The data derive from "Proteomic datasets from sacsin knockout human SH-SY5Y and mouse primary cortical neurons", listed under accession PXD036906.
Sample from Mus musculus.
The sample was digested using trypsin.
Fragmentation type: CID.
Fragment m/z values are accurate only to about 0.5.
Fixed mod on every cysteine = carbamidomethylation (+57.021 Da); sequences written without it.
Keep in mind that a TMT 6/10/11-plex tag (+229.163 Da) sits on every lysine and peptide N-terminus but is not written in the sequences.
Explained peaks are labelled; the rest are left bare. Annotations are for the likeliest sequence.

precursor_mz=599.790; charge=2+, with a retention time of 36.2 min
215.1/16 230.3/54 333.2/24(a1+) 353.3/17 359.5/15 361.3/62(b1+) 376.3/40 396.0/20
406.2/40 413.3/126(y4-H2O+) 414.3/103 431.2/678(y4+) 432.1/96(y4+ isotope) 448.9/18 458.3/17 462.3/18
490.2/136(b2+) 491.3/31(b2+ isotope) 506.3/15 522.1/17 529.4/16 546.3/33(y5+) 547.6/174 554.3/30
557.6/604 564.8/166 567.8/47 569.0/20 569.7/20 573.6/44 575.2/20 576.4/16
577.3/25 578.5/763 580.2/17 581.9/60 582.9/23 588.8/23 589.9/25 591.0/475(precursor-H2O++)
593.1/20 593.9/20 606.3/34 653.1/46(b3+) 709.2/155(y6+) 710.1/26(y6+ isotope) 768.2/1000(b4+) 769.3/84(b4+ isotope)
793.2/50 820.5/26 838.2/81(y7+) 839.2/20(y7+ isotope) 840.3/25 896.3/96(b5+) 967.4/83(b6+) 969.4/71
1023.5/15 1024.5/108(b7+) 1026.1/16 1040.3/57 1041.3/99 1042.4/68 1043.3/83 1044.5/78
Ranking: {"MEYDQAGR": "99%"}
Mods: only the fixed ones; Matched intensity: 52%; Bond coverage: 7 of 7; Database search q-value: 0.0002; Protein's organism: Mus musculus; Residues the ladder does not order: none